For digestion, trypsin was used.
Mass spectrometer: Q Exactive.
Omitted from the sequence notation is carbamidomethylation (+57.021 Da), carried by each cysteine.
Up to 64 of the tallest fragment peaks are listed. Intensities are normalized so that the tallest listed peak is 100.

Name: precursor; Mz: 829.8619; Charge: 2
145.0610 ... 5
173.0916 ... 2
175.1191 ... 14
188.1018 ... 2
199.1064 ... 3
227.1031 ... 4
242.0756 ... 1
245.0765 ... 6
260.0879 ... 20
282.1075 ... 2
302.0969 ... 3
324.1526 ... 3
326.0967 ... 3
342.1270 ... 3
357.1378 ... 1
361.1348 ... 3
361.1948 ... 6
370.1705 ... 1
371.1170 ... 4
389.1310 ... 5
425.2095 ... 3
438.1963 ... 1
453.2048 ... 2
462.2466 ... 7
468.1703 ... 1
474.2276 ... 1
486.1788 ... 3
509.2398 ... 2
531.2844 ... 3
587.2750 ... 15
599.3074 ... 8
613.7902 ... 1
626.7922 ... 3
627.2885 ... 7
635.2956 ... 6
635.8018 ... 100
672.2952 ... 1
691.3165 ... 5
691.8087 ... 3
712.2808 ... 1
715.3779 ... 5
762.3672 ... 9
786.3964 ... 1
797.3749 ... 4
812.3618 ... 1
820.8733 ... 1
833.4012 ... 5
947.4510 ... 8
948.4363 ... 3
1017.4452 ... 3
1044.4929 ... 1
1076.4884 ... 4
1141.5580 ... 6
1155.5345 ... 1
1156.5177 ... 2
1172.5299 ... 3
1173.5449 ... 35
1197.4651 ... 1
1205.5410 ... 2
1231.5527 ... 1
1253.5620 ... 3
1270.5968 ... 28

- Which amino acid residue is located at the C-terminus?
  Arginine, i.e. R.

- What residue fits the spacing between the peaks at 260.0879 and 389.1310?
  Delta = 129.0431; match: glutamate (E) (residue mass 129.0426).

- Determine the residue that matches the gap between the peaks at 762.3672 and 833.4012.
  They sit 71.0340 apart, and that matches alanine (A) (residue mass 71.0371).

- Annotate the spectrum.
  175.1191	y1 +R
361.1948	y2 +W
462.2466	y3 +T
599.3074	y4 +H
762.3672	y5 +Y
833.4012	y6 +A
947.4510	y7 +N
474.2276	y7²⁺
1076.4884	y8 +E
1173.5449	y9 +P
587.2750	y9²⁺
1270.5968	y10 +P
635.8018	y10²⁺
145.0610	b2 +SG
260.0879	b3 +D
389.1310	b4 +E
486.1788	b5 +P
712.2808	b7 +PE
1155.5345	y9-H2O
1156.5177	y9-NH3
1253.5620	y10-NH3
626.7922	y10-H2O²⁺
627.2885	y10-NH3²⁺
691.3165	y11-H2O²⁺
691.8087	y11-NH3²⁺
242.0756	b3-H2O
371.1170	b4-H2O
468.1703	b5-H2O
361.1348	a4
199.1064	int EP-CO
227.1031	int EP
245.0765	int DE
302.0969	int GDE
342.1270	int DEP
438.1963	int PPEN
672.2952	int PPENAY

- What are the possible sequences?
  1. SGDEPPENAYHTWR (confidence 0.99)